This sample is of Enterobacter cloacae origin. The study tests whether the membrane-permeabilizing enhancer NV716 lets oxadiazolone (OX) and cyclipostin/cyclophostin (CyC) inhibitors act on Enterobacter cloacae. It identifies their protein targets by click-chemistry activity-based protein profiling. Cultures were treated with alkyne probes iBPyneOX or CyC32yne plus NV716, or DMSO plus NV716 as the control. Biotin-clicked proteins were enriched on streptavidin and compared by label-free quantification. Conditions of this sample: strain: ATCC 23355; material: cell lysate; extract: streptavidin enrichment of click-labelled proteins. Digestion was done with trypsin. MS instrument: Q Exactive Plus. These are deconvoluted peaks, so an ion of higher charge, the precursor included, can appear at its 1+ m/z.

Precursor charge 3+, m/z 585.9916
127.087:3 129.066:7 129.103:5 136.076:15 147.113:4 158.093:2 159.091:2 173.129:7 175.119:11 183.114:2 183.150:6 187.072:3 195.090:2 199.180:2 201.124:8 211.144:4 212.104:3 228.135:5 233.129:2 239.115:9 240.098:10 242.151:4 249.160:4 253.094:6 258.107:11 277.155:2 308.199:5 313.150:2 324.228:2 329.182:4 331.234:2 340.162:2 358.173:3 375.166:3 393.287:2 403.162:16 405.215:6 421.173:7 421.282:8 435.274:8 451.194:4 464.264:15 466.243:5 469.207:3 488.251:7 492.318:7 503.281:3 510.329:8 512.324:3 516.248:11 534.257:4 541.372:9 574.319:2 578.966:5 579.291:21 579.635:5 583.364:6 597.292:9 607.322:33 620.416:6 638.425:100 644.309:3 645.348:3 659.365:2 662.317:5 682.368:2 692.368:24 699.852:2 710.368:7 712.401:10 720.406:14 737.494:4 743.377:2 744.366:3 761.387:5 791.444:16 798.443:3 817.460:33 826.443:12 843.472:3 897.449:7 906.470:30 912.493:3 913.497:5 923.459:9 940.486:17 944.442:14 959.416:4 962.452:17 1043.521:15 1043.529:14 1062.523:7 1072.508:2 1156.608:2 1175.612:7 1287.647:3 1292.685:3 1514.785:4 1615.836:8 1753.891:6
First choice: EQYIQVGNSVPPLLAK
Confidence: high
Other contenders: n/a
Theoretical neutral mass: 1754.9567 Da
Error: -2.1 ppm
Explained intensity: 31%
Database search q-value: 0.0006
Protein: DNA (cytosine-5-)-methyltransferase (HWQ14_02125, A0A7H8U9X6)
Location: 343-358
Protein's organism: Enterobacter cloacae
Identified fragments: 129.103 = y1-18, 136.076 = Imm-Y, 147.113 = y1, 201.124 = y2-17, 240.098 = b2-18, 258.107 = b2, 308.199 = internal PPL, 324.228 = internal PLL, 331.234 = y3, 358.173 = internal VGNS, 403.162 = b3-18, 405.215 = internal QYI, 421.173 = b3, 421.282 = internal PPLL, 492.318 = internal PPLLA, 516.248 = b4-18, 534.257 = b4, 541.372 = y5, 638.425 = y6, 644.309 = b5-18, 662.317 = b5, 737.494 = y7, 743.377 = b6-18, 761.387 = b6